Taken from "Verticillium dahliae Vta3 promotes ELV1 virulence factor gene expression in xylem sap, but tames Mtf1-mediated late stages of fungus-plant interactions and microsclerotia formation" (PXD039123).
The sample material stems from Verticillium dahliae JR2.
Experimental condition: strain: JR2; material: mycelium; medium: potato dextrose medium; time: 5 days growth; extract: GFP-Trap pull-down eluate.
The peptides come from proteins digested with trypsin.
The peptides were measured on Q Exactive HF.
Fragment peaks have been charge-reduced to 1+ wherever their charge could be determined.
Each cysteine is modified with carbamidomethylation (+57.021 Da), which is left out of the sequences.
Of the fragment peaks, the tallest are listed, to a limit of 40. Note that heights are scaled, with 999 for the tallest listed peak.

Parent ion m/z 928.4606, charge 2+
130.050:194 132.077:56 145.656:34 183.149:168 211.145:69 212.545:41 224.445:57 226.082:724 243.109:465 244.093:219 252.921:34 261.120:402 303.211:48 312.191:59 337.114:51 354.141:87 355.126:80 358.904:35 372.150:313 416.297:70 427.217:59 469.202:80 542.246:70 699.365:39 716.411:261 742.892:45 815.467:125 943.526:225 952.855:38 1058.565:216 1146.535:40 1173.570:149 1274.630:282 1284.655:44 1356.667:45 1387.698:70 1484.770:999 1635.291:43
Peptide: (ac)-SNQPLTDDQVGNELRK [99%]
Chemical formula: C76H126N24O30 | Monoisotopic mass: 1854.9072 Da | Precursor error: -0.3 ppm | Bond coverage: 12 of 15 | Species: Verticillium dahliae | Stretches of unproven order: G11-E13, R15-K16
Peak labels: 1484.770 y13+, 226.082 b2-H2O+, 243.109 internal-NQ, 372.150 b3+, 1274.630 y11+, 716.411 y6+, 943.526 y8+, 244.093 b2+, 1058.565 y9+, 130.050 b1+, 183.149 internal-PL-CO, 1173.570 y10+, 815.467 y7+, 354.141 b3-H2O+, 469.202 b4+, 355.126 b3-NH3+, 1387.698 y12+, 416.297 y3+, 542.246 internal-PLTDD, 211.145 internal-PL, 427.217 internal-PLTD, 312.191 internal-PLT, 303.211 y2+, 742.892 y13++, 699.365 y6-NH3+